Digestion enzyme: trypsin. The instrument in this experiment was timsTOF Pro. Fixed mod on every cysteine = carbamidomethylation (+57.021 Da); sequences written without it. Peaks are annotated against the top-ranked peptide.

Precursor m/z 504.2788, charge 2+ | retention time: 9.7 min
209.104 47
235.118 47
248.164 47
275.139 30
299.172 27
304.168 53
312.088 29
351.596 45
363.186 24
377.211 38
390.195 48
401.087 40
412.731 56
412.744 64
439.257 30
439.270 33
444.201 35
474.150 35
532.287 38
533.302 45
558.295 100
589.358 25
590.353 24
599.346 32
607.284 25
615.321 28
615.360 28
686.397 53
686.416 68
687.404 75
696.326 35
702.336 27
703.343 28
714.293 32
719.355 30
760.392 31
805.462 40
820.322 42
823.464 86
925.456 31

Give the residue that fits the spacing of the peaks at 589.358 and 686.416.
The separation is 97.058, consistent with proline (P) at residue mass 97.053.

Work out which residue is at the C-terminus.
Lysine, symbol K.

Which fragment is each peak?
- 248.164: y2
- 363.186: y3
- 439.257: int(PIID)
- 532.287: b5
- 589.358: y5
- 686.416: y6
- 760.392: b7
- 805.462: y7-H2O
- 823.464: y7

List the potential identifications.
SPHPIIDTK, confident, 99%